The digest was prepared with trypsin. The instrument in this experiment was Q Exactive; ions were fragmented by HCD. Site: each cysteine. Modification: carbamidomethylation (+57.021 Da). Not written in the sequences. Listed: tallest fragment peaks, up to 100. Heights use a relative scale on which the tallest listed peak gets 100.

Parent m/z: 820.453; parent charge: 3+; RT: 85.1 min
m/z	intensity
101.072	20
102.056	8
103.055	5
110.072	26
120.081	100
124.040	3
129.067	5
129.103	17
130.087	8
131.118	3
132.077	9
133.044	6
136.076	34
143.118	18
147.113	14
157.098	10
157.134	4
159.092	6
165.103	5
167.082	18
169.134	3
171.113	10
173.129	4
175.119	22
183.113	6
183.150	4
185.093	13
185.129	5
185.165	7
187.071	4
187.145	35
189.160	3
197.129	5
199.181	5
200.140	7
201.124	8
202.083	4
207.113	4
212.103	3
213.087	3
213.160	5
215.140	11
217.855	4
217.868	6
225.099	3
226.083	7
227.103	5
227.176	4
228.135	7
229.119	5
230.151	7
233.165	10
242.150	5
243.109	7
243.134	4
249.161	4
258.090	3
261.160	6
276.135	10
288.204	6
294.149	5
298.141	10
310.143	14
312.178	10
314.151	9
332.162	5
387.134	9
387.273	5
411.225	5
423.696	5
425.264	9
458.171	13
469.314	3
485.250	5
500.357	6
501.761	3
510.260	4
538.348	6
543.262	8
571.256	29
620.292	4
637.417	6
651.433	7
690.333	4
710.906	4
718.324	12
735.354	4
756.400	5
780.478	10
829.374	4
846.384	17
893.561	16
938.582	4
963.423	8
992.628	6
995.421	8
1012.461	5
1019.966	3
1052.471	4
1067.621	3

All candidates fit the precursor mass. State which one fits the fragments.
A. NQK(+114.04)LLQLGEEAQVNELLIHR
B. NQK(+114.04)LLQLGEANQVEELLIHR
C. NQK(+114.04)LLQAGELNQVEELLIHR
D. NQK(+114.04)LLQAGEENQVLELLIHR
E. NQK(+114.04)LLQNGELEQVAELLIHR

D
The number of matched b and y ions is 8 for A, 8 for B, 8 for C, 10 for D and 8 for E.

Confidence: almost certain
Interpreted peaks: 175.12 y(1) +R | 312.18 y(2) +H | 425.26 y(3) +I | 538.35 y(4) +L | 651.43 y(5) +L | 780.48 y(6) +E | 893.56 y(7) +L | 992.63 y(8) +V | 243.11 b(2) +NQ | 485.25 b(3) +K(+114.04) | 225.10 b(2)-H2O | 226.08 b(2)-NH3 | 101.07 imm Q | 102.06 imm E | 110.07 imm H